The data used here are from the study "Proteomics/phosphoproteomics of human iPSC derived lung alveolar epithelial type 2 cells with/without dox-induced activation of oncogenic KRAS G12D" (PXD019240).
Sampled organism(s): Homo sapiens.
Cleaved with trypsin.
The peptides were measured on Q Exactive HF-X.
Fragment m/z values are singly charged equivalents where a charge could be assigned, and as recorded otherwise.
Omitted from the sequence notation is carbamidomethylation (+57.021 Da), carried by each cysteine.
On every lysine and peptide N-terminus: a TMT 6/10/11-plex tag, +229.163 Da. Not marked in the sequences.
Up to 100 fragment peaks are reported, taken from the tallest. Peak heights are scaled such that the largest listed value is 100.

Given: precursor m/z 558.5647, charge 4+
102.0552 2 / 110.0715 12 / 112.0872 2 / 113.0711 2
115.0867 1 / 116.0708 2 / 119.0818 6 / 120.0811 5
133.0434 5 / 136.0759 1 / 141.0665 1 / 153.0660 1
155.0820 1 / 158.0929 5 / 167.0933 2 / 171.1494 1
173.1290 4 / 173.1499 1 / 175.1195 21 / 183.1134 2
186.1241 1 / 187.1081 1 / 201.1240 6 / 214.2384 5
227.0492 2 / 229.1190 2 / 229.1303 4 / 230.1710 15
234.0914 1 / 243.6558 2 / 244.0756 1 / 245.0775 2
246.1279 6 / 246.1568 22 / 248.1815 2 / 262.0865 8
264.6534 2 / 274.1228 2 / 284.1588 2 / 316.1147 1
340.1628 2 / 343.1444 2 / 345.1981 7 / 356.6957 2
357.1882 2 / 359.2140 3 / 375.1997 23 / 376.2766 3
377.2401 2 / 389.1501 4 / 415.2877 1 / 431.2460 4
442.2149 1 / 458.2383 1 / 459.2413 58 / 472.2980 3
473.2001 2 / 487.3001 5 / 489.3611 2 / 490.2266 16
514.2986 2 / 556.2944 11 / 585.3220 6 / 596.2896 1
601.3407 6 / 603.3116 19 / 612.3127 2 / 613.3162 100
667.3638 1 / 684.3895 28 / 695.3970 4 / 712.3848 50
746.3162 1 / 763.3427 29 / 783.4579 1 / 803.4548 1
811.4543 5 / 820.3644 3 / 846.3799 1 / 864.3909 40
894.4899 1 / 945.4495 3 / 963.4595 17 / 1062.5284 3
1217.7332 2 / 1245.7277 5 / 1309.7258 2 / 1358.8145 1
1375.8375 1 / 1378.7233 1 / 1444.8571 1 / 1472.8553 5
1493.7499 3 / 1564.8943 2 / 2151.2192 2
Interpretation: ELEM[Oxidation]FGKLNHANVVR (high, 90%)
PTMs: oxidation on M4 | Calculated monoisotopic mass: 2230.2298 Da | Precursor mass error: -0.0 ppm | Intensity explained: 14% | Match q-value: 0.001 | Species: Homo sapiens | Order not shown by the fragments: M4-K7, L8-N9, H10-A11, N12-V14
Assigned peaks:
y1: 175.1195
y4: 487.3001
y6: 695.3970
b1: 359.2140
b2: 472.2980
b3: 601.3407
b7: 1309.7258
y1-NH3: 158.0929
b7-CH4SO: 1245.7277
b8-CH4SO: 1358.8145
b9-CH4SO: 1472.8553
imm E: 102.0552
imm H: 110.0715
imm R-NH3: 112.0872
imm F: 120.0811
cleaved tag: 230.1710